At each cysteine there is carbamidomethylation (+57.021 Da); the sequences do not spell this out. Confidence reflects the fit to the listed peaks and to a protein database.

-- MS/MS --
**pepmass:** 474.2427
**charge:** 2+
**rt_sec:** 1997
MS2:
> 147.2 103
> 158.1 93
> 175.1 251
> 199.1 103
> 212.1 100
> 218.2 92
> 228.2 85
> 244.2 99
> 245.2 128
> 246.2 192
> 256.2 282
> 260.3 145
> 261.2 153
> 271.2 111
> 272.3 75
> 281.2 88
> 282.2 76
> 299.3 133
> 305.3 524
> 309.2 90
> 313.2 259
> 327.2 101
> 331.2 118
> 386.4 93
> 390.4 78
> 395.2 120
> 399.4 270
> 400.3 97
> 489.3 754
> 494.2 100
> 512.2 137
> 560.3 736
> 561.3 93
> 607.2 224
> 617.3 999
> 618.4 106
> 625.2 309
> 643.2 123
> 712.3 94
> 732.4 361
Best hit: GGTDGAALSAK
Match confidence: 99%
Modified residues: none | Molecular formula: C38H66N12O16 | Monoisotopic mass: 946.4720 Da | Mass error: -1.2 ppm | Intensity explained: 62% | Protein match: Peptidase T (B9G79_04755, A0A1Z3N649) | Location: 356-366 | Measured neutral mass: 946.471 Da | Stretches of unproven order: G1-T3, A7-L8
Ion assignments: 147.2 is y1; 218.2 is y2; 245.2 is y5 2+; 305.3 is y3; 309.2 is y7 2+; 313.2 is b4-H2O; 331.2 is b4; 489.3 is y5; 512.2 is b7-H2O; 560.3 is y6; 561.3 is y6 isotope; 617.3 is y7; 618.4 is y7 isotope; 625.2 is b8-H2O; 643.2 is b8; 712.3 is b9-H2O; 732.4 is y8

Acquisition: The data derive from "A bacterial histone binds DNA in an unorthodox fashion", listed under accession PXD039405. Conditions of this sample: organism: Bdellovibrio bacteriovorus; material: cells; extract: sucrose gradient top fraction (soluble cytosolic proteins); method: LTQ Orbitrap Velos, CID, 120 min stepped gradient. The proteins were cleaved with trypsin. For these spectra the fragmentation method was CID. Expect fragment mass errors of up to 0.5 m/z.